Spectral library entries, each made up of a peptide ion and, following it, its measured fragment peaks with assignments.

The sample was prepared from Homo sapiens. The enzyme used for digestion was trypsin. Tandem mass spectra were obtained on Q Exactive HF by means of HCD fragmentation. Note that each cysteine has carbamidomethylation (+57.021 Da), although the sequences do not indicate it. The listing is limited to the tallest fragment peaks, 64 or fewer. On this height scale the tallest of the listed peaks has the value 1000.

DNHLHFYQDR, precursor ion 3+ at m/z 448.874
101.071(90) = immonium Q
102.055(161)
110.072(710) = immonium H
112.087(76) = immonium R-NH3
120.081(951) = immonium F
129.102(628)
130.087(197)
131.118(97)
136.076(698) = immonium Y
147.113(361)
150.058(200)
152.070(111)
157.133(84)
158.092(98) = y1-NH3+
159.091(97)
159.113(210)
173.128(127)
175.119(655) = y1+
185.056(92)
185.165(1000)
187.108(174)
197.128(114)
201.123(152)
213.159(481)
215.139(344)
217.282(75)
223.155(78)
237.090(945)
243.134(190)
248.161(142)
251.151(120)
265.154(85)
267.110(106)
272.173(74)
288.203(90)
292.102(135)
295.144(119)
300.194(108)
310.115(96)
360.030(123)
361.027(184)
362.027(249)
362.202(77)
363.024(90)
367.133(101) = b3+
411.222(96)
418.201(248) = y3+
433.199(81) = y6++
434.221(97)
439.223(91)
549.245(117)
563.284(90)
581.266(370) = y4+
586.345(115)
597.280(344)
603.320(247)
617.274(115) = b5+
653.349(215)
688.387(93)
712.308(364)
728.336(250) = y5+
782.388(259)
799.339(440)
865.390(107) = y6+
Chance of being right: 99%

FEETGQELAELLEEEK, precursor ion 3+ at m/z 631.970
102.055(279) = immonium E
110.071(58)
120.081(713) = immonium F
124.040(73)
129.102(155) = y1-H2O+
130.087(59) = y1-NH3+
136.076(91)
141.066(326)
147.113(155) = y1+
159.076(556)
159.113(115)
175.120(59)
185.129(66)
185.165(107)
187.071(981)
187.108(246)
201.087(62)
201.123(77)
207.113(58)
213.159(103)
215.139(112)
219.149(201)
235.108(97)
243.133(312)
247.144(97)
249.123(102) = a2+
258.145(151) = y2-H2O+
276.156(59) = y2+
277.119(101) = b2+
286.139(320)
300.192(91)
303.281(82)
316.166(339)
334.176(162)
381.213(63)
387.192(60) = y3-H2O+
390.203(113)
405.204(70) = y3+
408.704(218)
411.225(70)
429.236(97)
516.232(58) = y4-H2O+
518.272(84)
534.242(138) = y4+
558.296(80)
573.274(68)
638.815(88)
647.326(175) = y5+
692.291(59) = b6+
719.346(65)
731.870(61)
760.411(96) = y6+
798.386(85)
799.379(86)
816.398(1000)
821.327(88) = b7+
887.436(431)
889.455(129) = y7+
908.563(65)
960.488(197) = y8+
1034.508(480)
1145.546(82)
1163.549(314)
1276.630(179)
Chance of being right: 99%